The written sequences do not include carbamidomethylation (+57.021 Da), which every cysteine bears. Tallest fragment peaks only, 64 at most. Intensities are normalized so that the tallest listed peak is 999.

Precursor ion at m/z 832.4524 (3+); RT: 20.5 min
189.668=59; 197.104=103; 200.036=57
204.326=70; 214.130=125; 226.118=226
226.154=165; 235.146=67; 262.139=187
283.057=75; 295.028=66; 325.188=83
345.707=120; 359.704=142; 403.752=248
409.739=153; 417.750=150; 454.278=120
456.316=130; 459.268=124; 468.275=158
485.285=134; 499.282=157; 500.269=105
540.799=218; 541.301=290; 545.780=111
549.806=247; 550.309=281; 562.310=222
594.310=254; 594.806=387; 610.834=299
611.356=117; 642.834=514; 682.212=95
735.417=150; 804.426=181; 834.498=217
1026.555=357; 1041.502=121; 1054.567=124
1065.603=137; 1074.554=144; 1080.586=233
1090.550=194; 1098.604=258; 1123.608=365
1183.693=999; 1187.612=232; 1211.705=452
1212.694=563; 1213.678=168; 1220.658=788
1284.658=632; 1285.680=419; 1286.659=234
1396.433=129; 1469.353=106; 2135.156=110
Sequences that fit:
#1 GRPKAPQVYTIPPPKEQM(ox)AKDK (90%)
Modifications: oxidation on M18
Formula: C111H183N31O32S
Precursor error: -0.5 ppm
Intensity explained: 51%
Backbone bonds with an ion: 9 of 21
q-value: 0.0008
Observed mass: 2494.335 Da
Order not fixed by the main ion series: G1-R2, P3-Q7, P14-K20, D21-K22
Assigned peaks:
189.668=59 = ?; 197.104=103 = b_2-NH3; 200.036=57 = ?
204.326=70 = ?; 214.130=125 = b_2; 226.118=226 = ?
226.154=165 = ?; 235.146=67 = ?; 262.139=187 = y_2
283.057=75 = ?; 295.028=66 = ?; 325.188=83 = int(PQV)
345.707=120 = ?; 359.704=142 = b_7-NH3++; 403.752=248 = ?
409.739=153 = ?; 417.750=150 = b_8++; 454.278=120 = ?
456.316=130 = ?; 459.268=124 = ?; 468.275=158 = ?
485.285=134 = ?; 499.282=157 = b_9++; 500.269=105 = ?
540.799=218 = b_10-H2O++; 541.301=290 = b_10-H2O++ isotope; 545.780=111 = y_9++
549.806=247 = b_10++; 550.309=281 = b_10++ isotope; 562.310=222 = y_10-CH4SO++
594.310=254 = y_10++; 594.806=387 = ?; 610.834=299 = y_11-CH4SO++
611.356=117 = ?; 642.834=514 = y_11++; 682.212=95 = ?
735.417=150 = b_7; 804.426=181 = ?; 834.498=217 = b_8
1026.555=357 = y_9-CH4SO; 1041.502=121 = ?; 1054.567=124 = ?
1065.603=137 = ?; 1074.554=144 = ?; 1080.586=233 = b_10-H2O
1090.550=194 = y_9; 1098.604=258 = b_10; 1123.608=365 = y_10-CH4SO
1183.693=999 = ?; 1187.612=232 = y_10; 1211.705=452 = ?
1212.694=563 = ?; 1213.678=168 = ?; 1220.658=788 = y_11-CH4SO
1284.658=632 = y_11; 1285.680=419 = ?; 1286.659=234 = ?
1396.433=129 = ?; 1469.353=106 = ?; 2135.156=110 = ?

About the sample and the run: The material is from Homo sapiens. The study asks which proteins interact with endogenous CDIN1, a protein mutated in congenital dyserythropoietic anaemia type I, in an erythroid cell line. It also characterises the CDIN1–Codanin-1 complex as an RNA nuclease. Affinity purification mass spectrometry used HUDEP-2 cells with endogenously 3xFLAG-tagged CDIN1, compared against untagged wild-type cells. FLAG-M2 magnetic bead immunoprecipitation; on-bead urea denaturation, TCEP reduction, chloroacetamide alkylation, LysC/trypsin digestion, C18 stage tip cleanup (SP3 for detergent-containing samples); LC-MS/MS on Q Exactive. Recorded for this sample: strain: HUDEP-2. Peptides were generated by digestion with trypsin. Tandem mass spectra were obtained on Q Exactive by means of HCD fragmentation.